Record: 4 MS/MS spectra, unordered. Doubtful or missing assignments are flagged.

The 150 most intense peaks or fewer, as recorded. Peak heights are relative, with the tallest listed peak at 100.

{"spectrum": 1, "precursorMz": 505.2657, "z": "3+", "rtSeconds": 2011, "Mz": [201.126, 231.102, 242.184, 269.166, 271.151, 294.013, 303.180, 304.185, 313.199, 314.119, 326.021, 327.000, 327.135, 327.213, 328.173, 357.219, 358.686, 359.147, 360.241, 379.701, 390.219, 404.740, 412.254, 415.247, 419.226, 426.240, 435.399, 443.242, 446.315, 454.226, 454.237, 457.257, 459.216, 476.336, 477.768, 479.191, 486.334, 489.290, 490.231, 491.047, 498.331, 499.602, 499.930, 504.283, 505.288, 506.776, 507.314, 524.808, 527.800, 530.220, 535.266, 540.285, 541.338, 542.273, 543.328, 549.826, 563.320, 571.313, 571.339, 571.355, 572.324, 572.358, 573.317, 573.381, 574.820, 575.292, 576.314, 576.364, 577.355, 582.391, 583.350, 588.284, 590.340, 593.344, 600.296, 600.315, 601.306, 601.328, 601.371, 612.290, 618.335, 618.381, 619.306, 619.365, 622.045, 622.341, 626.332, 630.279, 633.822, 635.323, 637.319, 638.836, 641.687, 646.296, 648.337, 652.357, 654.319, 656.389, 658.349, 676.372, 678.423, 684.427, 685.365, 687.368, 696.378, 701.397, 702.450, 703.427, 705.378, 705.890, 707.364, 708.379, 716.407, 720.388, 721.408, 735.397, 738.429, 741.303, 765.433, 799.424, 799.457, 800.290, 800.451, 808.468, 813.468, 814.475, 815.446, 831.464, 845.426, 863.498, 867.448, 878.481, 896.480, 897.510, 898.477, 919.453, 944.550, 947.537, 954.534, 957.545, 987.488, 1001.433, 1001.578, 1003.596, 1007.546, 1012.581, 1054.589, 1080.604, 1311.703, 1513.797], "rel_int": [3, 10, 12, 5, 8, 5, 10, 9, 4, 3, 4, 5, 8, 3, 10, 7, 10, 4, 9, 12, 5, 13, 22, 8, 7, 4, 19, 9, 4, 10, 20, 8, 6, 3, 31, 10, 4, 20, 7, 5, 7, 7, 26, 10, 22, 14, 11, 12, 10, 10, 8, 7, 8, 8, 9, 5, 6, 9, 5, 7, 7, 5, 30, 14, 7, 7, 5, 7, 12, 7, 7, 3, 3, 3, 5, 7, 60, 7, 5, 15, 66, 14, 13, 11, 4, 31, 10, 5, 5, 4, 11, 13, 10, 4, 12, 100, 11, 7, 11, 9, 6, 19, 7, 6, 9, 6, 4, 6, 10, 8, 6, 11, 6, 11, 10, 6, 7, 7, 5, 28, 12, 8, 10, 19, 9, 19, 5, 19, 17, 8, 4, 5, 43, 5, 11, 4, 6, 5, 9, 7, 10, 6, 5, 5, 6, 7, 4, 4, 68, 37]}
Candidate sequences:
* KLDNFPFGYEKR 0.85
* another sequence or form 0.15
Chemical formula: C71H104N18O19; Share of listed intensity explained: 23%
Fragment ions:
357.22 b3
454.24 b4-NH3
499.60 precursor-NH3(3+)
590.34 a5
601.31 b5-NH3
618.34 b5
635.32 y5-NH3
652.36 y5
799.42 y6
845.43 b7-NH3
896.48 y7
1513.80 precursor

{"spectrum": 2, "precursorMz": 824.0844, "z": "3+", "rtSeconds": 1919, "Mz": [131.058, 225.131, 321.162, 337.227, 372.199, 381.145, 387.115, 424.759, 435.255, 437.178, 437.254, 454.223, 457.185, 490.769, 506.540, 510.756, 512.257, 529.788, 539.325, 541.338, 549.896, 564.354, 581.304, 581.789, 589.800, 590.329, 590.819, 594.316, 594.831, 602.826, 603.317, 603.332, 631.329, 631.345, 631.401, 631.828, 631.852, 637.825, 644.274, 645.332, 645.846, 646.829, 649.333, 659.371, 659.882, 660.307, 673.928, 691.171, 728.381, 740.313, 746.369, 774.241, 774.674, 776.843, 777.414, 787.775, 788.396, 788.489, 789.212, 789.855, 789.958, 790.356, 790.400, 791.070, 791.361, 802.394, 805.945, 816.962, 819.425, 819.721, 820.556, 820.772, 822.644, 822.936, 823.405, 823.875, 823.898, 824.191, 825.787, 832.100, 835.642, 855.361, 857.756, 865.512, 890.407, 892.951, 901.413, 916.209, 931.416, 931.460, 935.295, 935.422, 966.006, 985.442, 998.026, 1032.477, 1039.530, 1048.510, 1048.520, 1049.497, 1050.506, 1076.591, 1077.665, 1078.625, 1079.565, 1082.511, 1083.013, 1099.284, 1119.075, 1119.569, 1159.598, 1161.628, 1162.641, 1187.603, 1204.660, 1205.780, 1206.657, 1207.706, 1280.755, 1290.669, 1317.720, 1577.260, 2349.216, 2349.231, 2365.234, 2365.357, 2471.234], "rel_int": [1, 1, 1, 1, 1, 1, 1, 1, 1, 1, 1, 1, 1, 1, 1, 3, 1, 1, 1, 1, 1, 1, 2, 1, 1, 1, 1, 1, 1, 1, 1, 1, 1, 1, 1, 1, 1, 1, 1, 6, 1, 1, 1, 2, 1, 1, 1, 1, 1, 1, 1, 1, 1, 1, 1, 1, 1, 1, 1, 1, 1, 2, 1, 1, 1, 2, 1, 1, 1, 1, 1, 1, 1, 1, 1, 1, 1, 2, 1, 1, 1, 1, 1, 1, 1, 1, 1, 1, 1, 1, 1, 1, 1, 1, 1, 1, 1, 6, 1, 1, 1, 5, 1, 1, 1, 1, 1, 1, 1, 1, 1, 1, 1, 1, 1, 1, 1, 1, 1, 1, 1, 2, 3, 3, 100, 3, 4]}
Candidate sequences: unknown

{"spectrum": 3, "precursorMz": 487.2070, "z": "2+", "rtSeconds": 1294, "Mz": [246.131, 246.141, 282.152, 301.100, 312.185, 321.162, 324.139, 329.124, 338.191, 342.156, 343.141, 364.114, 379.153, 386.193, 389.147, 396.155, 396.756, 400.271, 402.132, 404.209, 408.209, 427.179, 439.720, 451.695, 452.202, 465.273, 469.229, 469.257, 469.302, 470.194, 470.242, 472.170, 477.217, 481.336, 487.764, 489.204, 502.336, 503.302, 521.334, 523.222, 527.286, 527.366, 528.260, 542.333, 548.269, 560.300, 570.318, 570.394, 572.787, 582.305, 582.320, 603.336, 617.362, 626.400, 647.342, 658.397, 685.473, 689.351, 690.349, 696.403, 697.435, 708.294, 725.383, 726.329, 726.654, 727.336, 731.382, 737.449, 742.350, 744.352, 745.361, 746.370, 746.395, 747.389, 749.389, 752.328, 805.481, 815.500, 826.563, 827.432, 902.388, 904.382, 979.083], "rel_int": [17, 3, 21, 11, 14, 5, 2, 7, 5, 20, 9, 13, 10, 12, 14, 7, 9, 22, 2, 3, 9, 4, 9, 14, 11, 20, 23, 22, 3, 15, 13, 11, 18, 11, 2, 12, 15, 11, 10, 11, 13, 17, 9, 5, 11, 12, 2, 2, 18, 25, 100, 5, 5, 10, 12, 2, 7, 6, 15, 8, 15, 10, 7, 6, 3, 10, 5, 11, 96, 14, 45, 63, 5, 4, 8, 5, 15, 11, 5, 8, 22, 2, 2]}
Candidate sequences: unknown

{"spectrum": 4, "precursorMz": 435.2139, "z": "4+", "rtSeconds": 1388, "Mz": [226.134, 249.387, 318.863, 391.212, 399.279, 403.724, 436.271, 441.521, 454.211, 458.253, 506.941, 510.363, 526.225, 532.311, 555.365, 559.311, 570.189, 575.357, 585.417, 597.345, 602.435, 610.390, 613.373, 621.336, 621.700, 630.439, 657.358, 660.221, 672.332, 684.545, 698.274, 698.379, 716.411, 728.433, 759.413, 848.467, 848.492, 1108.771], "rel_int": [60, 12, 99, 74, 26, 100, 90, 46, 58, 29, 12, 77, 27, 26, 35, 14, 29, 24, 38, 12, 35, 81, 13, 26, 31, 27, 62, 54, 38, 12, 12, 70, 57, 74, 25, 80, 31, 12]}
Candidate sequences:
* EELDYEKDLNSNLR 0.30
* another sequence or form 0.70
Fragment ions:
454.21 b7(2+)
716.41 y6

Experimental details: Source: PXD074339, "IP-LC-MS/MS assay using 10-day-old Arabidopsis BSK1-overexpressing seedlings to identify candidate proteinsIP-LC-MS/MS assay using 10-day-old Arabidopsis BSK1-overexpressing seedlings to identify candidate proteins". The sample material stems from Arabidopsis thaliana. The study seeks proteins that interact with the kinase BSK1 in Arabidopsis. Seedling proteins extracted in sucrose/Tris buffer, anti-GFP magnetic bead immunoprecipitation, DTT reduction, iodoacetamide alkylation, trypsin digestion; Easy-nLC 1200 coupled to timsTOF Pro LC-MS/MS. Conditions of this sample: material: seedlings; time: 10 days; extract: anti-GFP immunoprecipitation. The proteins were cleaved with trypsin. Instrument and fragmentation method: timsTOF Pro, CID.